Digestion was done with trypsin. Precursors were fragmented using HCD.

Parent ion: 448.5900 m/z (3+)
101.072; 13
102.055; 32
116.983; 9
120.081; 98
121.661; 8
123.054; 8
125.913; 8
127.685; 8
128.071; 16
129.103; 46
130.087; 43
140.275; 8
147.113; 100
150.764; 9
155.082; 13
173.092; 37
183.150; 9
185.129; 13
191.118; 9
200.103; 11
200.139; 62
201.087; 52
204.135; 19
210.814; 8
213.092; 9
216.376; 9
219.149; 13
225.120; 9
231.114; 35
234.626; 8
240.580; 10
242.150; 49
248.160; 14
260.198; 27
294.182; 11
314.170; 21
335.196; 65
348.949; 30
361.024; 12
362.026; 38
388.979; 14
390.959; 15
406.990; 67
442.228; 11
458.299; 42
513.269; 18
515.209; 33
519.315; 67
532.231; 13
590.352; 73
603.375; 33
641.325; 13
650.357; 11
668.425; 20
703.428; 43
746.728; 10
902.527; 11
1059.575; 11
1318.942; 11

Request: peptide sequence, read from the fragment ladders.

Precursor (3+) at m/z 448.5900: neutral mass 1342.748 Da.

Stepping through the y ions from the C-terminus, beginning from water plus a proton (19.018):
y1 147.113: +128.095 = K
y2 248.160: +101.047 = T
y3 335.196: +87.036 = S
y5 519.315: +184.119 = perhaps A + L/I (order unknown)
y6 590.352: +71.037 = A
y7 703.428: +113.076 = L/I
y9 902.527: +199.099 = perhaps A + Q (order unknown)
Spacing between the final y ion and MH+: 441.23 = a gap that this step does not resolve

b ladder, read from the N-terminal end, beginning with a proton (1.007):
b2 201.087: +200.080 = perhaps A + E (order unknown)
b3 314.170: +113.083 = L/I
b4 442.228: +128.058 = Q
b5 513.269: +71.041 = A
b6 641.325: +128.056 = Q

These singly charged ions give only part of the sequence: [200.080]LQAQLA[184.119]STK. Mass does not tell L from I, so L stands for either.

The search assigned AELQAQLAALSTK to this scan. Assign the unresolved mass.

200.080 Da is AE, whose residues add up to 200.080.
184.119 Da is AL, whose residues add up to 184.121.
Total: 1342.746 Da calculated, 1342.748 Da from the precursor.

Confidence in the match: 0.99
Ions assigned: immonium Q (101.072) | immonium E (102.055) | y1-H2O+ (129.103) | y1-NH3+ (130.087) | y1+ (147.113) | a2+ (173.092) | b2+ (201.087) | y2+ (248.160) | b3+ (314.170) | y3+ (335.196) | b4+ (442.228) | b5+ (513.269) | y5+ (519.315) | y6+ (590.352) | b6+ (641.325) | y7+ (703.428) | y9+ (902.527)